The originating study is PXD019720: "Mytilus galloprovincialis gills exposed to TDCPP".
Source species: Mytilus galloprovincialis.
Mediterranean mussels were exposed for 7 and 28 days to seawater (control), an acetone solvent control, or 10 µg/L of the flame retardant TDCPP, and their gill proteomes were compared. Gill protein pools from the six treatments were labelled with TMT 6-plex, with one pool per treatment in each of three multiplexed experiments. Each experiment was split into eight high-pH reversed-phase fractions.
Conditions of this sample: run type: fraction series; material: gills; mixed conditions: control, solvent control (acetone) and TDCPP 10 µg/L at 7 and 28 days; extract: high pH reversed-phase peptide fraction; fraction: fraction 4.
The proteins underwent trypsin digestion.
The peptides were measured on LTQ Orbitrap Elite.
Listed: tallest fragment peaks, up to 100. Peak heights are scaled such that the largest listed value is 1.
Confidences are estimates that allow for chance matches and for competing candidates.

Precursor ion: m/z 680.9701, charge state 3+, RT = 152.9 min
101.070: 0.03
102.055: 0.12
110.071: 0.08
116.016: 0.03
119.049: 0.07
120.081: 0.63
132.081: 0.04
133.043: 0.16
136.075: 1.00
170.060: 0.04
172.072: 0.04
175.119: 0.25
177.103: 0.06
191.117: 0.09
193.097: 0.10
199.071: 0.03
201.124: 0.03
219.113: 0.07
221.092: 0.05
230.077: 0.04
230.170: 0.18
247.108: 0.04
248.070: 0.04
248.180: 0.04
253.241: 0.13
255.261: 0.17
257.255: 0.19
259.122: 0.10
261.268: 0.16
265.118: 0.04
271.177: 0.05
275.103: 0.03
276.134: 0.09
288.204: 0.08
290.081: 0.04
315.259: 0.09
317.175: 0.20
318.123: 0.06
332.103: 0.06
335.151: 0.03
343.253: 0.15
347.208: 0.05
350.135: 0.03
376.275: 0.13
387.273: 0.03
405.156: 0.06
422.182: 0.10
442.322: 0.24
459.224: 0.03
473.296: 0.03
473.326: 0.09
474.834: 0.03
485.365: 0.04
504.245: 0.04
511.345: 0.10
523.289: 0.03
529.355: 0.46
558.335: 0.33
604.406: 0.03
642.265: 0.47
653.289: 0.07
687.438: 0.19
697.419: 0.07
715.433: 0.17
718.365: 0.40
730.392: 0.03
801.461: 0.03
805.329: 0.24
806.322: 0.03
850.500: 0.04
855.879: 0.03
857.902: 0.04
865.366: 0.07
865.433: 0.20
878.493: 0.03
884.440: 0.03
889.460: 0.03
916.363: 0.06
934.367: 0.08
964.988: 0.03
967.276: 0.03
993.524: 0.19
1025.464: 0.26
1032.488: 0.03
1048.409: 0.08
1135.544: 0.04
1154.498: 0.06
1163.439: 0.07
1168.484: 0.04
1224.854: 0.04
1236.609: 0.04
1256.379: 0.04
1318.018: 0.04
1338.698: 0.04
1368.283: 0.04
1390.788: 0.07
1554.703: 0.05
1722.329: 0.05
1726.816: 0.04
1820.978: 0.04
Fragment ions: 175.119 (y1 +R) | 288.204 (y2 +L) | 387.273 (y3 +V) | 558.335 (y5 +GN) | 718.365 (y6 +C(+57.02)) | 865.433 (y7 +F) | 1025.464 (y8 +C(+57.02)) | 1154.498 (y9 +E) | 219.113 (b2 +FA) | 276.134 (b3 +G) | 504.245 (b5 +VE) | 271.177 (y2-NH3) | 191.117 (a2) | 332.103 (internal C(+57.02)GN) | 350.135 (internal EYG) | 102.055 (imm. E) | 120.081 (imm. F) | 133.043 (imm. C(cam)) | 136.075 (imm. Y)
Peptide call: FAGVEYGYEC(+57.02)FC(+57.02)GNVLR
Confidence: 0.99
Mods: carbamidomethylation on C10 and carbamidomethylation on C12 | Calculated monoisotopic mass: 2039.8870 Da | Precursor mass error: +0.7 ppm | Share of listed intensity explained: 38% | Bonds covered: 11 of 16 | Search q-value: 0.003 | Observed mass: 2039.888 Da